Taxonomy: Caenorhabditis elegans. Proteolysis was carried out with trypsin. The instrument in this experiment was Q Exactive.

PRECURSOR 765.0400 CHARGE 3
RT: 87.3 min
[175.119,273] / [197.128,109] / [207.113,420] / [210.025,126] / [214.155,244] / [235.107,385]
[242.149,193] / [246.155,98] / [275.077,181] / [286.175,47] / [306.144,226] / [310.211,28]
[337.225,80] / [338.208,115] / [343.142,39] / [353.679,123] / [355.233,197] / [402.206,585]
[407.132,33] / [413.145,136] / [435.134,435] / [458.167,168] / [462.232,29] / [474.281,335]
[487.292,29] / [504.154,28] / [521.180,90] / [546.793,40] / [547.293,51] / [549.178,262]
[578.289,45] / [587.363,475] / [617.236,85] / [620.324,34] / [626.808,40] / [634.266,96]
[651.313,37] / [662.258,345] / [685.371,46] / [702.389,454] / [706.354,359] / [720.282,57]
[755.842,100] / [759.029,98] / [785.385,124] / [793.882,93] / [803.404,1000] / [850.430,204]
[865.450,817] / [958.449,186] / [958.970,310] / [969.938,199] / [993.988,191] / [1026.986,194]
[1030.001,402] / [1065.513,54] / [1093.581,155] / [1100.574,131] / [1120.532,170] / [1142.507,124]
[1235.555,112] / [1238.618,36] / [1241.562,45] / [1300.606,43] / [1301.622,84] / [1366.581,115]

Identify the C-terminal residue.
It is arginine (R).

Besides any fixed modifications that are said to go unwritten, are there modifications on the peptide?
Yes, this peptide has carbamidomethylation on C6.

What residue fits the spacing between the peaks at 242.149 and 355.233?
A gap of 113.084 fits leucine or isoleucine (L/I), residue mass 113.084.

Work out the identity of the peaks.
y1+ 175.119
a2+ 214.155
b2+ 242.149
y2+ 246.155
b3-H2O+ 337.225
b3-NH3+ 338.208
y6++ 353.679
b3+ 355.233
y7++ 402.206
y4+ 462.232
b10-H2O++ 578.289
b6+ 685.371
y6+ 706.354
precursor-H2O+++ 759.029
y7+ 803.404
y17++ 969.938
y10+ 1120.532
y11+ 1235.555
y12+ 1366.581

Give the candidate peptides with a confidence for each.
* QLIVAC(cam)NKMDSTEPPFSEAR	99%

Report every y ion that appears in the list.
y1, y2, y4, y6, y7, y10, y11, y12 and y17.

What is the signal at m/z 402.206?
That's y7++ at m/z 402.206, in other words the last 7 residues (PPFSEAR), charge 2+.

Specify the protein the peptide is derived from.
Elongation factor 1-alpha (eef-1A.1, P53013), residues 147 to 166.

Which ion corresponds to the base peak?
The peak at m/z 803.404 belongs to y7+, i.e. the last 7 residues (PPFSEAR), charge 1+.